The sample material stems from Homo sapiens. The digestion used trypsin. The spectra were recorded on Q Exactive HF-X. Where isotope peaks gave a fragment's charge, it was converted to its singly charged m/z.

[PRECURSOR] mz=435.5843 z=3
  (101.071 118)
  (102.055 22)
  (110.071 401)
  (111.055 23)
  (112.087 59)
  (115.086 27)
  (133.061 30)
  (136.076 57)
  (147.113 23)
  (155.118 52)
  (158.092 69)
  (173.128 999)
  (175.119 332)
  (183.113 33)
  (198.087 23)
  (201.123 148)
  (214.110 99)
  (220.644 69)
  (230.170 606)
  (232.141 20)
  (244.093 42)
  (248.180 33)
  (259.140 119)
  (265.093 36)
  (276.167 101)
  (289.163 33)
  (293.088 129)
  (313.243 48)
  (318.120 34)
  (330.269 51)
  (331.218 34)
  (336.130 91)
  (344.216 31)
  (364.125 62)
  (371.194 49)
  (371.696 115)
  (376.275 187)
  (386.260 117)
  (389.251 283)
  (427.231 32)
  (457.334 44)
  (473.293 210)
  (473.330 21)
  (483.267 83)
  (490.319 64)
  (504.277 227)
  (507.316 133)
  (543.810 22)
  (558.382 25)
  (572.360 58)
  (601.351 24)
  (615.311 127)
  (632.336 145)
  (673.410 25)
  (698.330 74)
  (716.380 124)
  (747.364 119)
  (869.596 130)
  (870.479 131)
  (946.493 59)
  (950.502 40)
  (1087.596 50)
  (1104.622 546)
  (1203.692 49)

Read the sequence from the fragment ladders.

Precursor m/z 435.5843, charge 3+, neutral mass 1303.731 Da.

y ladder as read from the C-terminus, with water plus a proton (19.018) as the base:
y1 175.119: +156.101 = R
y2 276.167: +101.048 = T
y3 389.251: +113.084 = L/I
y4 504.277: +115.026 = D
y5 632.336: +128.059 = Q
y6 747.364: +115.028 = D
y7 1104.622: +357.258 = K(+229.16)
y8 1203.692: +99.070 = V
From the final y ion to the whole peptide (MH+): 101.05 = T

b ladder from the N-terminus, baseline proton = 1.007:
b2 201.123: +200.116 = a gap (could be L/I + S, or T + V, in either order)
b3 558.382: +357.259 = K(+229.16)
b4 673.410: +115.028 = D

The assignment is TVK[TMT6plex]DQDITR, and calculation gives its mass as 1303.730 Da. The mass differences alone cannot distinguish L from I.

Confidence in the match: near certain, 99%
Assignments: 173.128 = a2, 230.170 = whole tag, 1104.622 = y7, 175.119 = y1, 389.251 = y3, 504.277 = y4, 473.293 = internal-K[TMT6plex]D, 201.123 = b2, 632.336 = y5, 615.311 = y5-NH3, 716.380 = internal-K[TMT6plex]DQD, 747.364 = y6, 259.140 = y2-NH3, 101.071 = Imm-Q, 276.167 = y2, 158.092 = y1-NH3, 112.087 = Imm-R-NH3, 572.360 = internal-VK[TMT6plex]D, 1087.596 = y7-NH3, 1203.692 = y8, 457.334 = internal-VK[TMT6plex], 244.093 = internal-DQ, 183.113 = b2-H2O, 558.382 = b3, 673.410 = b4, 601.351 = internal-K[TMT6plex]DQ, 543.810 = y7-H2O(2+)